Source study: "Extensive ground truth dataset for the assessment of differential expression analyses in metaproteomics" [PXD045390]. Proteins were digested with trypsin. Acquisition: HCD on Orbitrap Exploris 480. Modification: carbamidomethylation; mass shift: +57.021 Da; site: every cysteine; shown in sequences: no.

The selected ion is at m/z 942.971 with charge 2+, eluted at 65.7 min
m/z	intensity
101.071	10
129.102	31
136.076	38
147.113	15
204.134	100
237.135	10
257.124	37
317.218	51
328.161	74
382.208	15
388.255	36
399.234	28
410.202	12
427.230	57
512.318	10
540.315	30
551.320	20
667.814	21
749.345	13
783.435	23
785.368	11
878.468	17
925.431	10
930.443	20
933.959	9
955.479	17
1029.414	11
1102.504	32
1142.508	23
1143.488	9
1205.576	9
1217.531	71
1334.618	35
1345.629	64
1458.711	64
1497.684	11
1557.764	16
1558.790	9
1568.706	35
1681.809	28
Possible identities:
1. AGQAVLKDGDSYEYAIGK, secure
Modified residues: none
Calculated monoisotopic mass: 1883.9265 Da
Intensity explained: 85%
Cleavages seen: 13 of 17
Observed mass: 1883.927 Da
Order not fixed by the main ion series: A1-Q3, G9-D10, S11-Y12
Fragment matches:
101.071	10	a2
129.102	31	y1-H2O
136.076	38	immonium Y
147.113	15	y1
204.134	100	y2
237.135	10	n/a
257.124	37	b3
317.218	51	y3
328.161	74	b4
382.208	15	n/a
388.255	36	y4
399.234	28	a5
410.202	12	b5-NH3
427.230	57	b5
512.318	10	a6
540.315	30	b6
551.320	20	y5
667.814	21	b13++
749.345	13	b14++
783.435	23	b8
785.368	11	n/a
878.468	17	n/a
925.431	10	n/a
930.443	20	n/a
933.959	9	precursor-H2O++
955.479	17	b10
1029.414	11	n/a
1102.504	32	y10
1142.508	23	n/a
1143.488	9	n/a
1205.576	9	b12
1217.531	71	y11
1334.618	35	b13
1345.629	64	y12
1458.711	64	y13
1497.684	11	b14
1557.764	16	y14
1558.790	9	n/a
1568.706	35	n/a
1681.809	28	b16